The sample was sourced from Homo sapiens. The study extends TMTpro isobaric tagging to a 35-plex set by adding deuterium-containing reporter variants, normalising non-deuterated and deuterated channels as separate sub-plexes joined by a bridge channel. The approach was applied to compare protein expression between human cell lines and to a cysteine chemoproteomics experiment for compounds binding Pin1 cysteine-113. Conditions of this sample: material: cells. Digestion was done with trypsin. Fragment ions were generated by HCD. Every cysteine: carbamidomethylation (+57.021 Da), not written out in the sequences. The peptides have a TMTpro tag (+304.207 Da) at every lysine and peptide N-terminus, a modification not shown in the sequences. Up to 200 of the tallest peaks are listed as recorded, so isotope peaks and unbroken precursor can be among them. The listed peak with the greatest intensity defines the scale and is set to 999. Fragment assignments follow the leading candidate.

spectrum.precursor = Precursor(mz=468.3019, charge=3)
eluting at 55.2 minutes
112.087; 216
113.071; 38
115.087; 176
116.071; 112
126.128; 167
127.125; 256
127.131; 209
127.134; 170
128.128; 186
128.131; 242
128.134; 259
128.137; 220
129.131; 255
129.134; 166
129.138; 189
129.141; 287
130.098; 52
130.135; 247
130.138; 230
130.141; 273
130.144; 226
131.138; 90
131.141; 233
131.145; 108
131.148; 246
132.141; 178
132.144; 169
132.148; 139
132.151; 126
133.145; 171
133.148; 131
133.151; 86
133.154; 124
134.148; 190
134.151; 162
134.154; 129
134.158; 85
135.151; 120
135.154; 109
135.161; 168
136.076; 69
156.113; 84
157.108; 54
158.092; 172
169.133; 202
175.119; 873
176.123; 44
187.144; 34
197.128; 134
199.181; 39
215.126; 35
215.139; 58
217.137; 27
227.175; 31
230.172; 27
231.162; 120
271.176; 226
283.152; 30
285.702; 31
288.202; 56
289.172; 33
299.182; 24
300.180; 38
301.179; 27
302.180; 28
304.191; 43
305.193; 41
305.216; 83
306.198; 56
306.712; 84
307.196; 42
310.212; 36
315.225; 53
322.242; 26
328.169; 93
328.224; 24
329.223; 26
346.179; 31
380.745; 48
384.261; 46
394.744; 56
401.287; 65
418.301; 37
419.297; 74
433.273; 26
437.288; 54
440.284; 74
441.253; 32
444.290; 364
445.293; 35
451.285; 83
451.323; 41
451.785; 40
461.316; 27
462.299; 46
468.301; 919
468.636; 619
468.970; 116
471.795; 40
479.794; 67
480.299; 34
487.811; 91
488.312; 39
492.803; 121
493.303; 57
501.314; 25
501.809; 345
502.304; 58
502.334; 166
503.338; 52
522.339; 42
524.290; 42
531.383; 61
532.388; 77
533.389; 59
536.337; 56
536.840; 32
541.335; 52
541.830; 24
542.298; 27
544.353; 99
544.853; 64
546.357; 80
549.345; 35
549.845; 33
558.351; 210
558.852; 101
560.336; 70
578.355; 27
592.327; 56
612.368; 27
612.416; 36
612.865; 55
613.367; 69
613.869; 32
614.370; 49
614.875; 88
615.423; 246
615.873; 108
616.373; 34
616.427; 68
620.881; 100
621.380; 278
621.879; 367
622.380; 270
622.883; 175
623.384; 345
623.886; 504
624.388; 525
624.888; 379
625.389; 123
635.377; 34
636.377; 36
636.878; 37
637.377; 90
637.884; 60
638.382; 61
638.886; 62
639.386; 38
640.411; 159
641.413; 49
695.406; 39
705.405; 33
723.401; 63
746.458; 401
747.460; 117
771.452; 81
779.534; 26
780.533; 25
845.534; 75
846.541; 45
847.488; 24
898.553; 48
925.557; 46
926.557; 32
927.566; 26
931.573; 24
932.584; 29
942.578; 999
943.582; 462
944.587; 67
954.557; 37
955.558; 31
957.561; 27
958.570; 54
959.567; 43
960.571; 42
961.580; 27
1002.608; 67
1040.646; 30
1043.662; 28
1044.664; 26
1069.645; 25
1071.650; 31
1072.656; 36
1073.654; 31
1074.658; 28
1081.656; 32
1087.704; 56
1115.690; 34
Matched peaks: 112.087 Imm-R-NH3, 126.128 reporter, 127.125 reporter, 127.131 reporter, 127.134 reporter, 128.128 reporter, 128.131 reporter, 128.134 reporter, 128.137 reporter, 129.131 reporter, 129.134 reporter, 129.138 reporter, 129.141 reporter, 130.135 reporter, 130.138 reporter, 130.141 reporter, 130.144 reporter, 131.138 reporter, 131.141 reporter, 131.145 reporter, 131.148 reporter, 132.141 reporter, 132.144 reporter, 132.148 reporter, 132.151 reporter, 133.145 reporter, 133.148 reporter, 133.151 reporter, 133.154 reporter, 134.148 reporter, 134.151 reporter, 134.154 reporter, 134.158 reporter, 135.151 reporter, 135.154 reporter, 135.161 reporter, 157.108 y1-H2O+, 158.092 y1-NH3+, 169.133 int(PV-CO), 175.119 y1+, 176.123 y1+ M+1, 187.144 int(LT-CO), 197.128 int(PV), 199.181 int(LL-CO), 215.139 int(LT), 227.175 int(LL), 231.162 b1++, 271.176 y2-NH3+, 288.202 y2+, 305.216 whole tag, 310.212 int(LTL-H2O), 328.169 int(PVM), 328.224 int(LTL), 329.223 b3++, 346.179 int(MLT), 384.261 y3-NH3+, 394.744 b4++, 401.287 y3+, 441.253 int(PVML), 451.285 b5++, 451.785 b5++ M+1, 461.316 b1+, 462.299 precursor-H2O+++, 468.301 precursor+++, 468.636 precursor+++ M+1, 468.970 precursor+++ M+2, 471.795 y8++, 492.803 b6-H2O++, 493.303 b6-H2O++ M+1, 501.809 b6++, 502.334 y4+, 503.338 y4+ M+1, 541.335 b2-NH3+, 542.298 int(PVMLT), 549.345 b7-H2O++, 549.845 b7-H2O++ M+1, 558.351 b7++, 558.852 b7++ M+1, 615.423 y5+, 616.427 y5+ M+1, 640.411 b3-NH3+, 641.413 b3-NH3+ M+1, 746.458 y6+, 747.460 y6+ M+1, 771.452 b4-NH3+, 845.534 y7+, 846.541 y7+ M+1, 925.557 y8-NH3+, 926.557 y8-NH3+ M+1, 927.566 y8-NH3+ M+2, 942.578 y8+, 943.582 y8+ M+1, 944.587 y8+ M+2, 1002.608 b6+, 1087.704 a7+, 1115.690 b7+
Suggested sequence: RPVMLTLLR [confident, 99%]
Modifications: only the fixed ones; Chemical formula: C57[13C]7H116N16[15N]2O14S; Calculated monoisotopic mass: 1401.8815 Da; Precursor mass error: +1.7 ppm; From protein: E3 ubiquitin-protein ligase HUWE1 (HUWE1, Q7Z6Z7); Protein positions: 1676-1684